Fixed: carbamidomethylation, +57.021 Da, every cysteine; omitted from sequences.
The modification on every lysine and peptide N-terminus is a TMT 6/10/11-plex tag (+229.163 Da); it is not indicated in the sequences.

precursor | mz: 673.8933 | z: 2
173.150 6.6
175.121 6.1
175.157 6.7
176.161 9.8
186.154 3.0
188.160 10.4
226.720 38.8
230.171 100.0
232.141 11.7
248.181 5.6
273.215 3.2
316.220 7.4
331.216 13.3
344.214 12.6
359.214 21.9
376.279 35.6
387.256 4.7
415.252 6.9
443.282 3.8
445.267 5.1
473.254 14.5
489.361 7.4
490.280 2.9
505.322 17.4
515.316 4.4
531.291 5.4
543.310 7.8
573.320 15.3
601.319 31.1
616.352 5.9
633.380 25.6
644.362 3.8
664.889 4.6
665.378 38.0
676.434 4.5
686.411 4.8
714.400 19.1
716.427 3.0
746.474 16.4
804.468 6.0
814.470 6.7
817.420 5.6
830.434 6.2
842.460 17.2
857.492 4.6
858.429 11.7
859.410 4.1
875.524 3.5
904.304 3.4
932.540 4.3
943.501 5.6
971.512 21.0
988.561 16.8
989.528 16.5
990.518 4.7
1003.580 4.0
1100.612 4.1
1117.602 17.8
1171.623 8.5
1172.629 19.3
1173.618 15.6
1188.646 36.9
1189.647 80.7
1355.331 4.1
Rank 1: ENQLQEK [confident, 99%]
Mods: only the fixed ones; Chemical formula: C52[13C]8H101N13[15N]2O19; Theoretical neutral mass: 1345.7607 Da; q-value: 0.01; Observed mass: 1345.772 Da
Peak assignments: {"y1": 376.279, "y2": 505.322, "y3": 633.380, "y4": 746.474, "y6": 988.561, "b1": 359.214, "b2": 473.254, "b3": 601.319, "b4": 714.400, "b5": 842.460, "b6": 971.512, "y3-NH3": 616.352, "y5-NH3": 857.492, "a1": 331.216, "a2": 445.267, "a3": 573.320, "a4": 686.411, "a5": 814.470, "a6": 943.501, "prec-H2O++": 664.889, "prec-NH3++": 665.378, "intact tag": 230.171}

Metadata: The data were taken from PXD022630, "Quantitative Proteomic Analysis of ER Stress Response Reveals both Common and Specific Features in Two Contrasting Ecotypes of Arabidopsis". The sample was sourced from Arabidopsis thaliana. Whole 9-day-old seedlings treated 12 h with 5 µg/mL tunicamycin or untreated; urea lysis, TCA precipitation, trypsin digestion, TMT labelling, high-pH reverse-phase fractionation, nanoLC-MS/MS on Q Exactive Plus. Sample details: material: whole seedlings. Proteins were subjected to digestion with trypsin. The data were collected using HCD fragmentation.